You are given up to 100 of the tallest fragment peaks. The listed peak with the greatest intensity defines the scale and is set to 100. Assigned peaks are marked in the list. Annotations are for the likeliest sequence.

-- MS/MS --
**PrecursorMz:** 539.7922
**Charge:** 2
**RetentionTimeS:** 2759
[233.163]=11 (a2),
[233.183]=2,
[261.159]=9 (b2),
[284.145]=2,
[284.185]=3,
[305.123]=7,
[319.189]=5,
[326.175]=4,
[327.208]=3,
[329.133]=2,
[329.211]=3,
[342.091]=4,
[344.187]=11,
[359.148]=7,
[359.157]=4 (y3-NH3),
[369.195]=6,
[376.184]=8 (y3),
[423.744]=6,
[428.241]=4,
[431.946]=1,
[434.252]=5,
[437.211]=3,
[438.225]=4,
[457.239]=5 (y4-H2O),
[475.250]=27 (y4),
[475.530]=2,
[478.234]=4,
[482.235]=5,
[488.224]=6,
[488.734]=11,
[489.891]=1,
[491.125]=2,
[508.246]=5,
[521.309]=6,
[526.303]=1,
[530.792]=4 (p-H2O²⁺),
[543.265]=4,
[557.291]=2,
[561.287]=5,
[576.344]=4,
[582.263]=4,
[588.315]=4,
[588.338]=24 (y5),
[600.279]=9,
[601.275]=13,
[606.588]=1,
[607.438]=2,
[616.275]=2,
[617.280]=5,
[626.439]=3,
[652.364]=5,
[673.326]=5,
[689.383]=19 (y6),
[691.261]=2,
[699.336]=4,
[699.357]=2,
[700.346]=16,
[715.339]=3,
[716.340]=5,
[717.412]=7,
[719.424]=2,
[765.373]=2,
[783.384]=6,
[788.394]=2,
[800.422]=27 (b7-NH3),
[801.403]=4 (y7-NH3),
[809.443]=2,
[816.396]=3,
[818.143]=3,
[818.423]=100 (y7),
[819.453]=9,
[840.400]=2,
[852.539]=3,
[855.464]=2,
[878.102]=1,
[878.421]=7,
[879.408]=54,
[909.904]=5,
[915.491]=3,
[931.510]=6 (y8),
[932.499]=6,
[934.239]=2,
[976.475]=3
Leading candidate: FIETIVNDK (99%)
PTMs: none; Chemical formula: C49H79N11O16; Organism: Flavobacterium johnsoniae; Order not fixed by the main ion series: N7-K9

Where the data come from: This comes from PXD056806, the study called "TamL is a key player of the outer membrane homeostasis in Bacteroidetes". The sample is from Flavobacterium johnsoniae. The enzyme used for digestion was trypsin. Acquired on timsTOF Pro.